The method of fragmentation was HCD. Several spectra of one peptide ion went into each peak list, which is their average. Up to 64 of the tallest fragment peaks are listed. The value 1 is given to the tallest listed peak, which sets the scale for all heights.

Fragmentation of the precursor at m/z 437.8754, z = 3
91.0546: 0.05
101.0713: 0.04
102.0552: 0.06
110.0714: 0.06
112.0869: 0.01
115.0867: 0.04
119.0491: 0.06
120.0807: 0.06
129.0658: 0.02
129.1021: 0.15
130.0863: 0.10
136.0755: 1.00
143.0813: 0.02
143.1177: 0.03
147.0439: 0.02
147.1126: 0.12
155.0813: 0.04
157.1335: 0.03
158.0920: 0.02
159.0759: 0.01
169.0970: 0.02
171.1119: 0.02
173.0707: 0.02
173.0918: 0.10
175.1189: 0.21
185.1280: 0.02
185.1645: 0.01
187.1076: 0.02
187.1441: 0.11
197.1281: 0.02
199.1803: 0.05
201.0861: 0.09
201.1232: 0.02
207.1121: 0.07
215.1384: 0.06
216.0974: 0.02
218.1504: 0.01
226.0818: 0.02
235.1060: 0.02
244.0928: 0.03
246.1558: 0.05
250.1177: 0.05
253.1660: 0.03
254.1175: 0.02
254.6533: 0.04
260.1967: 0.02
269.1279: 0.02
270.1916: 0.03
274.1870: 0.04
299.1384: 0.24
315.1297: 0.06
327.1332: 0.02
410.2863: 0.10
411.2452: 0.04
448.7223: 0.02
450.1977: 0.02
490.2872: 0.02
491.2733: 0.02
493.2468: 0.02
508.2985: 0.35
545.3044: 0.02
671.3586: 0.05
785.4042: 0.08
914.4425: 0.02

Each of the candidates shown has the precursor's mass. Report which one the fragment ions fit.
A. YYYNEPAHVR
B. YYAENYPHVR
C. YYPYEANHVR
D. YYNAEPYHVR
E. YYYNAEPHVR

YYAENYPHVR (B).

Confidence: 99%
Annotation: 102.06 immonium E, 110.07 immonium H, 112.09 immonium R-NH3, 136.08 immonium Y, 158.09 y1-NH3, 173.09 AE-CO internal, 175.12 y1, 201.09 AE internal, 207.11 YA-CO internal, 216.10 EN-CO internal, 226.08 EN-H2O internal, 235.11 YA internal, 244.09 EN internal, 254.65 y4^2+, 274.19 y2, 299.14 a2, 315.13 AEN internal, 327.13 b2, 411.25 y3, 448.72 y7-H2O^2+, 490.29 y4-H2O, 491.27 y4-NH3, 493.25 y8^2+, 508.30 y4, 671.36 y5, 785.40 y6, 914.44 y7